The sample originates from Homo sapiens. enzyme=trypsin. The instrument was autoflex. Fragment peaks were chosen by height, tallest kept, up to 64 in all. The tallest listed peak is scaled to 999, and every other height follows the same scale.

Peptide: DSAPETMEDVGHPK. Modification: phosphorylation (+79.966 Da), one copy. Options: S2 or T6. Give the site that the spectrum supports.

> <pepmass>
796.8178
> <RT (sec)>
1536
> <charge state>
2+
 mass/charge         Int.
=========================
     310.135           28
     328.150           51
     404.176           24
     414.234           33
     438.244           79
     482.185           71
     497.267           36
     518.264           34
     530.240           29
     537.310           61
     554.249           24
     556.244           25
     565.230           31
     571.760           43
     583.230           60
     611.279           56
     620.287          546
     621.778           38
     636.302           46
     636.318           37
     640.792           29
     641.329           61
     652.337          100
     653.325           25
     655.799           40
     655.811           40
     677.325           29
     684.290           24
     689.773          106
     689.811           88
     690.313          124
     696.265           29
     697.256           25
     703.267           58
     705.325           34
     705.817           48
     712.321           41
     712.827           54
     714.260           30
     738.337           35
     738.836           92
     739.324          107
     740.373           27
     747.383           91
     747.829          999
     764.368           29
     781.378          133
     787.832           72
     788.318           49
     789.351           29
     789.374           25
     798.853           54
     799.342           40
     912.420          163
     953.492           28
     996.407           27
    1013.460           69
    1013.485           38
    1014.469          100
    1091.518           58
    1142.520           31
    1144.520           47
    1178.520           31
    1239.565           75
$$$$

Putting the modification on S2 matches y11++ at 620.287, y9 at 1013.460 and y11 at 1239.565; putting it on T6 does not. The site is S2, and the peptide is written DS(+79.97)APETMEDVGHPK.

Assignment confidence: very strong, 99%
Peaks accounted for:
ion	m/z
internal-PET	328.15
y4	438.24
b5-H3PO4	482.19
y5	537.31
y10++	571.76
b6-H3PO4	583.23
y11-H2O++	611.28
y11++	620.29
y6	652.34
y12++	655.81
y13-H3PO4++	690.31
precursor-H3PO4++	747.83
y7-NH3	764.37
y7	781.38
precursor-NH3++	788.32
y8	912.42
y9	1013.46
y10	1142.52
y11	1239.57